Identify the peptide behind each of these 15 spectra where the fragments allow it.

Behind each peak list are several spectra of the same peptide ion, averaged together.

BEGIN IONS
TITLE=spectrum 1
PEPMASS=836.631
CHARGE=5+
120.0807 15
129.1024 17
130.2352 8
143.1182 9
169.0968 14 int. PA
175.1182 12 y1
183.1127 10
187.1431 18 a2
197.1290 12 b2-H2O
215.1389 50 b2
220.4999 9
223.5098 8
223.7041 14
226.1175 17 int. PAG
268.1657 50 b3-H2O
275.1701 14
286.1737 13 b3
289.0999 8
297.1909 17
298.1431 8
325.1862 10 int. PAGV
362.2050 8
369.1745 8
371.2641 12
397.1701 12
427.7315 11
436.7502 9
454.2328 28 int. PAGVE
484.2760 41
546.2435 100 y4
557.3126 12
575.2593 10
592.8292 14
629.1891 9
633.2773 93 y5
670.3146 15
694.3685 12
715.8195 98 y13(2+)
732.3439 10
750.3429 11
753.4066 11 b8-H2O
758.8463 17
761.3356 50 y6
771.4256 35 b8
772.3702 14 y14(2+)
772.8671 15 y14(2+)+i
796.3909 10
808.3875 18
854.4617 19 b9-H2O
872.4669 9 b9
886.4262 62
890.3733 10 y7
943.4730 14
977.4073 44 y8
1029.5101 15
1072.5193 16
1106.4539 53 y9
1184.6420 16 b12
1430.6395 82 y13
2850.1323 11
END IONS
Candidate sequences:
1. ITALGDTVTIQALSGNGEALLALLDNALPAGVESEQSPNC(+57.02)R: 90%

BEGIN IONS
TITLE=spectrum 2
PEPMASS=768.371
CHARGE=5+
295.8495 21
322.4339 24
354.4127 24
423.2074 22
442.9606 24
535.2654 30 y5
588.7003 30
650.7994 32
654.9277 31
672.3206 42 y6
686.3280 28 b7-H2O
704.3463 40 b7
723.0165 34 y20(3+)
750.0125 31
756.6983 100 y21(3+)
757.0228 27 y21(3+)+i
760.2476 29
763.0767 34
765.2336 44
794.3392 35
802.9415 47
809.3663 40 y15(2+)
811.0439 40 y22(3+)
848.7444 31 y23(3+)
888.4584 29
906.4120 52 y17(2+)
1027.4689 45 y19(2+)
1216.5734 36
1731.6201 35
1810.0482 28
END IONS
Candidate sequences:
1. ITDTSSVFNTDLLYTIELGHGLNVAEC(+57.02)MAHSAMAR: 90%

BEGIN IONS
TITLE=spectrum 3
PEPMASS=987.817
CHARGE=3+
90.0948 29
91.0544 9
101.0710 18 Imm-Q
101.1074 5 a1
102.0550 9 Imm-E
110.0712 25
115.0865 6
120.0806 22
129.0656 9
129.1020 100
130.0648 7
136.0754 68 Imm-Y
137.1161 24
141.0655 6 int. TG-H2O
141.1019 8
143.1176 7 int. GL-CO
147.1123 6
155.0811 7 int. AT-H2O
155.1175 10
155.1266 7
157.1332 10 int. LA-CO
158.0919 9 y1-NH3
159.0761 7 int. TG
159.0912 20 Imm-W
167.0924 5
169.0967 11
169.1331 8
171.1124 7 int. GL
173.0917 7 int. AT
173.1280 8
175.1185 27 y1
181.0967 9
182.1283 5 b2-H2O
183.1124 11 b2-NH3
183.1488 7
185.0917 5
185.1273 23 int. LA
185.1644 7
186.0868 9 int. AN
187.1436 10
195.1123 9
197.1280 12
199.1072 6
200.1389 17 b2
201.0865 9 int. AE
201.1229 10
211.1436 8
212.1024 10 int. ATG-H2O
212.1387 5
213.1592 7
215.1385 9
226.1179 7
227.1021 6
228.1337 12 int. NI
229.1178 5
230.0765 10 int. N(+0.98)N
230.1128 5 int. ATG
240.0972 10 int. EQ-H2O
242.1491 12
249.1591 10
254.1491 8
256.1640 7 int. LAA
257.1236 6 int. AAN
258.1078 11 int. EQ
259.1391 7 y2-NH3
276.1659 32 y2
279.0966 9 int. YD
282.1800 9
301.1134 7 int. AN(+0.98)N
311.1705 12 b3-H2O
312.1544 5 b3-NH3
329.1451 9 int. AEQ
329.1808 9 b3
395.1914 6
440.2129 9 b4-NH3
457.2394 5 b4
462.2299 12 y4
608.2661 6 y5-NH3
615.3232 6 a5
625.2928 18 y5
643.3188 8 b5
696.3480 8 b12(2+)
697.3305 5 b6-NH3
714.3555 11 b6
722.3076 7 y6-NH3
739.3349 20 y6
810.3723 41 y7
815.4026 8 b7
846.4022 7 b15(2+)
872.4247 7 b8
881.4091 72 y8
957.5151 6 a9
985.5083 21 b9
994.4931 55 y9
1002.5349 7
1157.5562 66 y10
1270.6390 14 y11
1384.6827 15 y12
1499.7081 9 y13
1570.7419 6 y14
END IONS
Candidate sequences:
1. KAEQWATGLKYDAN(+0.98)NIYLAANYGETR: 80%
2. KAEQWATGLKYDANN(+0.98)IYLAANYGETR: 15%
The peaks do not settle the modification site.

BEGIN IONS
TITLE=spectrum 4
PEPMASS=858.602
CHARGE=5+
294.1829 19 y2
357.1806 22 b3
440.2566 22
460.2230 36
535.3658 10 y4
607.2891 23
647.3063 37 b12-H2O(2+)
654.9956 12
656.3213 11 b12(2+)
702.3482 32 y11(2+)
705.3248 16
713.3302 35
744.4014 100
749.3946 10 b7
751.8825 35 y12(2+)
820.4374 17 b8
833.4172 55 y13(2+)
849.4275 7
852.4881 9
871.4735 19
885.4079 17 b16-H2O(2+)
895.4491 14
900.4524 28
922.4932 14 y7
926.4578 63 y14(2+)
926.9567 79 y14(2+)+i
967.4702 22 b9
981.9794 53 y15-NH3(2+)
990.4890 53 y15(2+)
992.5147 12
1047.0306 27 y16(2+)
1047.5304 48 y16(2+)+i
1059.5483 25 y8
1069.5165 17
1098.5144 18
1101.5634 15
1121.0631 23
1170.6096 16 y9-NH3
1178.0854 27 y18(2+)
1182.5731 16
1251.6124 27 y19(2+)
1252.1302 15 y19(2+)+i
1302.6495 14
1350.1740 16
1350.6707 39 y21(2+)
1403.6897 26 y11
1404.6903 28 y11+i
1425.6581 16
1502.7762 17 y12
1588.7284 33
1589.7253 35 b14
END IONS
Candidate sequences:
1. INELAHAAM(+15.99)TN(+0.98)QDYPTFN(+0.98)FLQWYVSEQHEEEKLFK: 95%

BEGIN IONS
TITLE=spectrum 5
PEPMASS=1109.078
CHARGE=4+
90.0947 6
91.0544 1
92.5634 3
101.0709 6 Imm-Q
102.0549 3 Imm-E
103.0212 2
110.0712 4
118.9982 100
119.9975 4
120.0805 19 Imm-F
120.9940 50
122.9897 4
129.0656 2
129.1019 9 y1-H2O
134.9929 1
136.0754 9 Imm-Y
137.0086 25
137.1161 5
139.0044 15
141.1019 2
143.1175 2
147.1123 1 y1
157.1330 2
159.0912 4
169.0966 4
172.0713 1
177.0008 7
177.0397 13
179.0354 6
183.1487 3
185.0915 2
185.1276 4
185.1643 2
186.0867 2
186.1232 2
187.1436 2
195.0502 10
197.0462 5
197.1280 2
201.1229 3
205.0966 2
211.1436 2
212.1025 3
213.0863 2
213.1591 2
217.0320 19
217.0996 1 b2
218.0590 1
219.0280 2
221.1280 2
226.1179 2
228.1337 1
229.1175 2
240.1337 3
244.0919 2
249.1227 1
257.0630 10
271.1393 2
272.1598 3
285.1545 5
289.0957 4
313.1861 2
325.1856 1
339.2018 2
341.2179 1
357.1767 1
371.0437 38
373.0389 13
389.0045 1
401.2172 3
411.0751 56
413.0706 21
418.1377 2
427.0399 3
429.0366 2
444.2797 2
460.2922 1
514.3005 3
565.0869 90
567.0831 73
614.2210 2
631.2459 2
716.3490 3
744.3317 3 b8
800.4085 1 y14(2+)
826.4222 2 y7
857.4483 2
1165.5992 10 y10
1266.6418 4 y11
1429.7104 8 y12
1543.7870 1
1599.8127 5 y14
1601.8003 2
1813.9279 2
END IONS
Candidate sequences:
1. ICGGAENVVKTETQQTFVNGLLGFITLGIYTPLEARVYCSK: 60%
2. another sequence or form: 40%

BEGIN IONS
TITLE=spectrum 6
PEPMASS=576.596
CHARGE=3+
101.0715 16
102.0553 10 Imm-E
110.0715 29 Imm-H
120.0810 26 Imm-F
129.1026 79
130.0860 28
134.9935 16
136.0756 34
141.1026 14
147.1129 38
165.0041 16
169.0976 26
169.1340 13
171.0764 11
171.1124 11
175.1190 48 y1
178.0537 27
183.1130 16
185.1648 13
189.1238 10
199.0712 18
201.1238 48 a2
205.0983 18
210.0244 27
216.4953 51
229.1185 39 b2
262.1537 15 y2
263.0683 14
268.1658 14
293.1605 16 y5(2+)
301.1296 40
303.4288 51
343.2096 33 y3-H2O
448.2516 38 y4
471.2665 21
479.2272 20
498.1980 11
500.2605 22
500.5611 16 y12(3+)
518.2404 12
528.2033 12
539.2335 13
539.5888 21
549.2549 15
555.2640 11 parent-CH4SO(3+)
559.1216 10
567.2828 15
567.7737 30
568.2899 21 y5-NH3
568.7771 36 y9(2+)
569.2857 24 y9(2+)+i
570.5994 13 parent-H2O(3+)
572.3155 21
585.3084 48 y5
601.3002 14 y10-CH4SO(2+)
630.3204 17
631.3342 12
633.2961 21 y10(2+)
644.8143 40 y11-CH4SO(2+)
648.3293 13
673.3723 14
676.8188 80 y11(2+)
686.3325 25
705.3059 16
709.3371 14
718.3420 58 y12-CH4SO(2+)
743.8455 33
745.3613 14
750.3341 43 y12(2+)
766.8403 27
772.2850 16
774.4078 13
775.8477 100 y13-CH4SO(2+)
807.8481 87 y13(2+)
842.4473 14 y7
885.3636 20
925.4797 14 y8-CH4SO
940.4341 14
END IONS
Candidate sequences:
1. IDM(+15.99)SEFM(+15.99)EKHSVSR: 99%

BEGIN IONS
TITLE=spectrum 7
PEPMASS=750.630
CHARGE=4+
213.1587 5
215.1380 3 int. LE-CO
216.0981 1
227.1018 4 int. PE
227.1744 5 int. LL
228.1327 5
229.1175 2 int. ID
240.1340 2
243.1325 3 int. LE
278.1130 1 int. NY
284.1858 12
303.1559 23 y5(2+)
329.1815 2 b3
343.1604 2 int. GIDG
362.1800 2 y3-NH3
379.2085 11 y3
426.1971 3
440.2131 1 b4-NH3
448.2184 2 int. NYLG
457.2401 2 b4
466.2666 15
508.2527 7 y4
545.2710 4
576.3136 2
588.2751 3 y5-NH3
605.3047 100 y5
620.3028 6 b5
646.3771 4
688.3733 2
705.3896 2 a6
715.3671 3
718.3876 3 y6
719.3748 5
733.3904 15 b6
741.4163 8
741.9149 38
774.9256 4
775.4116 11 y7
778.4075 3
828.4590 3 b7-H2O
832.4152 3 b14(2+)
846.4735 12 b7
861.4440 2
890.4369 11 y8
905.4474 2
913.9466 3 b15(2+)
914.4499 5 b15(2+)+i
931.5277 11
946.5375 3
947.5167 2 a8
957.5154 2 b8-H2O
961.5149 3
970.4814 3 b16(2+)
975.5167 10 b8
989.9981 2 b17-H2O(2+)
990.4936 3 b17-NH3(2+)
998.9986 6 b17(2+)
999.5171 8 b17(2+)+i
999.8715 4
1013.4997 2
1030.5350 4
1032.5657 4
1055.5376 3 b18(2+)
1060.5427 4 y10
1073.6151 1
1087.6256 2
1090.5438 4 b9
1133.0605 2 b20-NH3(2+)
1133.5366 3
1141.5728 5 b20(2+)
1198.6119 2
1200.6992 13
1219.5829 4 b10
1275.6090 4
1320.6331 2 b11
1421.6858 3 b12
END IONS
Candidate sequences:
1. KAEQYLLEN(+0.98)ETTKNYLGIDGIPEFGR: 99%

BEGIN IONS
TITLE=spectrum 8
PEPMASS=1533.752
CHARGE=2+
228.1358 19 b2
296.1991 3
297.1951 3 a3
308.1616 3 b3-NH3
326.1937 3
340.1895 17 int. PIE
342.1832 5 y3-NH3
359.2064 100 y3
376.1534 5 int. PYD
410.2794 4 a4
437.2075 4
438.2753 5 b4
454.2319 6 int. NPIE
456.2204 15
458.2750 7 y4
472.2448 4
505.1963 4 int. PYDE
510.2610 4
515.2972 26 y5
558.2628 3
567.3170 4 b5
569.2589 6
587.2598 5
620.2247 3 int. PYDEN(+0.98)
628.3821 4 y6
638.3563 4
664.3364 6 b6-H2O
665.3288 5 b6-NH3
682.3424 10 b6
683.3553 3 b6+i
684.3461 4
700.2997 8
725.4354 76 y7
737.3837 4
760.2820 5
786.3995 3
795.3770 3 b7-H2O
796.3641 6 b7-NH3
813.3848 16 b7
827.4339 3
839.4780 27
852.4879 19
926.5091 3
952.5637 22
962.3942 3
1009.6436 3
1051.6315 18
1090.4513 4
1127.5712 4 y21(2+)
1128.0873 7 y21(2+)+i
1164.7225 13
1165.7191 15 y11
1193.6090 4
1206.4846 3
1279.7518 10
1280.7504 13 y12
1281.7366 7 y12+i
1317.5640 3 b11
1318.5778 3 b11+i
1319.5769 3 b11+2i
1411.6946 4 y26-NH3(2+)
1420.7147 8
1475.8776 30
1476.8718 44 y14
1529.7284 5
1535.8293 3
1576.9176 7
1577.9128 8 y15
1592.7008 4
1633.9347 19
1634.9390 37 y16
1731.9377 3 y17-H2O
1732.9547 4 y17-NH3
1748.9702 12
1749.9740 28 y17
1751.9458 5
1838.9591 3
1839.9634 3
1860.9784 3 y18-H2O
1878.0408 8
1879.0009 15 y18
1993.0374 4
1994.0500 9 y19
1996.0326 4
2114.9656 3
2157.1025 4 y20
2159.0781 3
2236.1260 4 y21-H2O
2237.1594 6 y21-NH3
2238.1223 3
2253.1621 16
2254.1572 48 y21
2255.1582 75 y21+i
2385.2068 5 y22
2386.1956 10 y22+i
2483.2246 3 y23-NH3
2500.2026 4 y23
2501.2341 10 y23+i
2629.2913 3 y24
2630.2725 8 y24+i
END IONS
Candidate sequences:
1. INPIEDMPYDEN(+0.98)GTPVDIVLN(+0.98)PLGVPSR: 99%

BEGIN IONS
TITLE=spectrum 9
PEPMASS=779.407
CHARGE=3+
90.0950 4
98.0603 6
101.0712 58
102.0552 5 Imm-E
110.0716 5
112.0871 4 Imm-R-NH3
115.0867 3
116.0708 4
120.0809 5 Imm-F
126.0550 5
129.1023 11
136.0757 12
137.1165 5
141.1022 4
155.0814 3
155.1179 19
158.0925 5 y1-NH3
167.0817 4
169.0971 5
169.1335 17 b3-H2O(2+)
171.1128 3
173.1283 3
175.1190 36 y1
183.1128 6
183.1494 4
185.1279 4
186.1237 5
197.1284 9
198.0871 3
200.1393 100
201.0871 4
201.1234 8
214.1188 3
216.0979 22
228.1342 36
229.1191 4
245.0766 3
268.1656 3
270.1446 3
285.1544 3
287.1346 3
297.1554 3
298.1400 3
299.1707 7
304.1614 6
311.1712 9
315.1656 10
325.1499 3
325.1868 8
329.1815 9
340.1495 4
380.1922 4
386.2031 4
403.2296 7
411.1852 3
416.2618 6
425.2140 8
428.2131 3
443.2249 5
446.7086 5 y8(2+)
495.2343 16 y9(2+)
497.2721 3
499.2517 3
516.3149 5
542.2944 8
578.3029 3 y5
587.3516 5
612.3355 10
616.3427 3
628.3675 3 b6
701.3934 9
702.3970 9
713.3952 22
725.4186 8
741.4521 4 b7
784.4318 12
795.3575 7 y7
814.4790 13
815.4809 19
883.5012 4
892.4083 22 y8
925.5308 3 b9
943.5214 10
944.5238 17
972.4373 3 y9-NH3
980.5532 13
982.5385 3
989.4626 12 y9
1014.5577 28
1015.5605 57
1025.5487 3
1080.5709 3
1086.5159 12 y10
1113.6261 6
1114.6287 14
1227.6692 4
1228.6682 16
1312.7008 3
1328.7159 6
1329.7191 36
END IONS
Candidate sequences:
1. IKLSGELPSPLN(+0.98)PPPGC(+57.02)AFNAR: 90%

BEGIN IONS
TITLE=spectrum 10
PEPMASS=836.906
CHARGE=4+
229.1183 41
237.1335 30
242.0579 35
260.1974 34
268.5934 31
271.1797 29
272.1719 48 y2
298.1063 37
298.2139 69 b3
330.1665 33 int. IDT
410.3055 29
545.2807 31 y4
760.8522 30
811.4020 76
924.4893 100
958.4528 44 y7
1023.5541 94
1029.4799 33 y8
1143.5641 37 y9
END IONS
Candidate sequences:
1. ILAIDTATEAC(+57.02)SVALWNDGTVNAHFELC(+57.02)PR: 60%
2. another sequence or form: 40%

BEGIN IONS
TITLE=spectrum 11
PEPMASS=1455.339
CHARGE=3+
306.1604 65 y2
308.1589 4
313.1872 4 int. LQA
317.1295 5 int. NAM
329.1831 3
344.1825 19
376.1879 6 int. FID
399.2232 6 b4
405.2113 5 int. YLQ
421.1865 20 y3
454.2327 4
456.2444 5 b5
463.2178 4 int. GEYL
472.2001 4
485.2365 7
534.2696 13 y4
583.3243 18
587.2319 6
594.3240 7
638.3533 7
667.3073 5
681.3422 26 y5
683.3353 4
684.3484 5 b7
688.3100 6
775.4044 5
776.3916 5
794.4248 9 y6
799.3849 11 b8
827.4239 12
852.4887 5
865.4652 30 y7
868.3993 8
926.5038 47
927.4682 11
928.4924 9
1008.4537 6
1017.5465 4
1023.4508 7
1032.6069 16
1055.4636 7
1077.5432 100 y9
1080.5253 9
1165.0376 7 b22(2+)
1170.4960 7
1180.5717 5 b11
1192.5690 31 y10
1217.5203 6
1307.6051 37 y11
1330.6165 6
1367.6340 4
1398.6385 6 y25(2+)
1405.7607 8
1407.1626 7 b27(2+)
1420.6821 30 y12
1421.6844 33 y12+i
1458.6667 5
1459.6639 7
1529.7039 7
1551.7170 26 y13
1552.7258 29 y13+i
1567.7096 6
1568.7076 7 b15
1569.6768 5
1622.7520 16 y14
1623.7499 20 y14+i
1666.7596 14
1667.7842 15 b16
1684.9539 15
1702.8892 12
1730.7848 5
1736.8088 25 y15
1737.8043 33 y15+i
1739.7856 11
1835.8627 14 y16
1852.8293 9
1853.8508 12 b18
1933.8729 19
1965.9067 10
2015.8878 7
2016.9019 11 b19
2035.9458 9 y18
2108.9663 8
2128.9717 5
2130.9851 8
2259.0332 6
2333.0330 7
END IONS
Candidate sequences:
1. IVADGIDDPHFDASN(+0.98)VGEYLQAAEVNAMLDDPDALFIDMR: 70%
2. IVADGIDDPHFDASNVGEYLQAAEVN(+0.98)AMLDDPDALFIDMR: 30%
The peaks do not settle the modification site.

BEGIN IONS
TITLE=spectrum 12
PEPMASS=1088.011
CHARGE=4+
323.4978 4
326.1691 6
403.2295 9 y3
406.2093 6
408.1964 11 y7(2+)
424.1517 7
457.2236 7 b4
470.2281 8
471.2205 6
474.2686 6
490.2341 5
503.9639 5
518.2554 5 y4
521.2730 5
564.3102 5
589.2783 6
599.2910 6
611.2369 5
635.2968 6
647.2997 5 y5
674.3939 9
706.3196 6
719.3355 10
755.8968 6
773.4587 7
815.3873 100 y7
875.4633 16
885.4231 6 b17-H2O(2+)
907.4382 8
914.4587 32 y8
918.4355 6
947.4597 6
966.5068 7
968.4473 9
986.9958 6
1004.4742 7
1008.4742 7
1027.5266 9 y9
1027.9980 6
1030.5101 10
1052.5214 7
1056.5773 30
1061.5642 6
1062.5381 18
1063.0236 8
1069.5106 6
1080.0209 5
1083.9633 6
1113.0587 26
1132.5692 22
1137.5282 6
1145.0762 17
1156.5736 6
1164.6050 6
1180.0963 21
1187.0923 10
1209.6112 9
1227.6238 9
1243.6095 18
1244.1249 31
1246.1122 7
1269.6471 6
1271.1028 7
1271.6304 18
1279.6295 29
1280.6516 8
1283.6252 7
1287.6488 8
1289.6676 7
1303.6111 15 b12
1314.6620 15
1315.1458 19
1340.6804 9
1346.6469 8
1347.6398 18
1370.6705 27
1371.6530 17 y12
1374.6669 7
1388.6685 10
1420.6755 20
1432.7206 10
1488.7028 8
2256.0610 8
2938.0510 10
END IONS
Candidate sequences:
1. IVEDMASGLSHYLADQGFDSLQEMVGLAN(+0.98)NN(+0.98)IVPAEDLDR: 20%
2. IVEDMASGLSHYLADQGFDSLQEMVGLAN(+0.98)N(+0.98)NIVPAEDLDR: 20%
3. IVEDMASGLSHYLADQGFDSLQEMVGLANN(+0.98)N(+0.98)IVPAEDLDR: 15%
4. another sequence or form: 45%
The peaks do not settle the modification site.

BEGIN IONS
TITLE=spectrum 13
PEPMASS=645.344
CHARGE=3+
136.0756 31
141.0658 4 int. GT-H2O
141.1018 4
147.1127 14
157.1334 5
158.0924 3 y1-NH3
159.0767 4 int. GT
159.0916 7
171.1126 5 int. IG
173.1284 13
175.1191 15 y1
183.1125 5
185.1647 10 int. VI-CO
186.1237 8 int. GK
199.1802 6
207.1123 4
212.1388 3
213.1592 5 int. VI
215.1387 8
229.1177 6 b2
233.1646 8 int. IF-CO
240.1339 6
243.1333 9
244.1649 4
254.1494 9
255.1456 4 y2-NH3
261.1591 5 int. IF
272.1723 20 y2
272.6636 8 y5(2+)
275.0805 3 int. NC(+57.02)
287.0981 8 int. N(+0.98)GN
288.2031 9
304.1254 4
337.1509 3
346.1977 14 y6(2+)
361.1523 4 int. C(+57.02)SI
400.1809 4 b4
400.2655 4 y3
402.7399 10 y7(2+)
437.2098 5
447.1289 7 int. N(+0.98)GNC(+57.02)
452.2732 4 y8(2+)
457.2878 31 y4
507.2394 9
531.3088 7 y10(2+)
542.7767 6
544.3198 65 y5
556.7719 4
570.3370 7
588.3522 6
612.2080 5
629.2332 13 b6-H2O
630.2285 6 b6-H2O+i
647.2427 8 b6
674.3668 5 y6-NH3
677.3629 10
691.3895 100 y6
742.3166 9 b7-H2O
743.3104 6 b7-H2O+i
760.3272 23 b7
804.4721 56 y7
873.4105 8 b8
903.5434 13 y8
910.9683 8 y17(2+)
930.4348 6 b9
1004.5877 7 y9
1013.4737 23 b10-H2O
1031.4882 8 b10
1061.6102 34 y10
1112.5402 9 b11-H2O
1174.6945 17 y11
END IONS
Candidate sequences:
1. IN(+0.98)GNC(+57.02)SIIGTVIFSGKPR: 98%

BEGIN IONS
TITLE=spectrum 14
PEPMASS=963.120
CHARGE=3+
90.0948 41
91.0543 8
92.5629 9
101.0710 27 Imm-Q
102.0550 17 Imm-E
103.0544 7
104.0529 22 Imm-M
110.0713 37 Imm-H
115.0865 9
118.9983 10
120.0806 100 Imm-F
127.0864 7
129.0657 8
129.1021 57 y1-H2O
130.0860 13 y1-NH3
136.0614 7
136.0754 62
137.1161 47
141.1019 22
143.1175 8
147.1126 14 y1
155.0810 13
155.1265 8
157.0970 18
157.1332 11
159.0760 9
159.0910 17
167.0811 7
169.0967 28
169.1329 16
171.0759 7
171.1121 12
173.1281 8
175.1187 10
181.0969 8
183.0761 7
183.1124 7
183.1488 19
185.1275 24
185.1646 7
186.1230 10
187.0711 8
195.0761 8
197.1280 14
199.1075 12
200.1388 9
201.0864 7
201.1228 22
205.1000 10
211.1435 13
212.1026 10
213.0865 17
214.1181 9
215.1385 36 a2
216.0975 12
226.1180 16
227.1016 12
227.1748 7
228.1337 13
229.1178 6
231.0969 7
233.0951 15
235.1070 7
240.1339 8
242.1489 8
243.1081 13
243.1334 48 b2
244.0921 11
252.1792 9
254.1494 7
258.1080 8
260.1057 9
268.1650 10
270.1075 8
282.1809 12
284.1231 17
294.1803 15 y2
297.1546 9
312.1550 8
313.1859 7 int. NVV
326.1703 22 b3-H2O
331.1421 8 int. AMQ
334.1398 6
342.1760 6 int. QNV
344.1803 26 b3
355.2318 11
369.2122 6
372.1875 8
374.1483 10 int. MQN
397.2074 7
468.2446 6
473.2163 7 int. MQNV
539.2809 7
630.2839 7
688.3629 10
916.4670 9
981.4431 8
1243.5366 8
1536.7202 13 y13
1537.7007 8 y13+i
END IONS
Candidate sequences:
1. IETMFSAMQNVVPSHLCDTNLFDFK: 90%

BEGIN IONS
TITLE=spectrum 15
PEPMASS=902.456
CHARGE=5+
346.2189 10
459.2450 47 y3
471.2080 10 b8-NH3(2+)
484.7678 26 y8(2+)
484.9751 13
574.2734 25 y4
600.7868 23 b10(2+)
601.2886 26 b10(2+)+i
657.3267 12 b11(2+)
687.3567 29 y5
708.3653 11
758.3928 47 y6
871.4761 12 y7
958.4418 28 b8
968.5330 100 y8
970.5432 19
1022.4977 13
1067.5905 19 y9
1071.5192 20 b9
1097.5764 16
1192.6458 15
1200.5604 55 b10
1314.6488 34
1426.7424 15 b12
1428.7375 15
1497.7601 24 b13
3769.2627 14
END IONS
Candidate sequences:
1. IADRMEQNLELLATAETWDN(+0.98)GKPIRETSAADVPLAIDHFR: 90%

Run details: Sample source (organism): Escherichia coli. Fragmentation: HCD.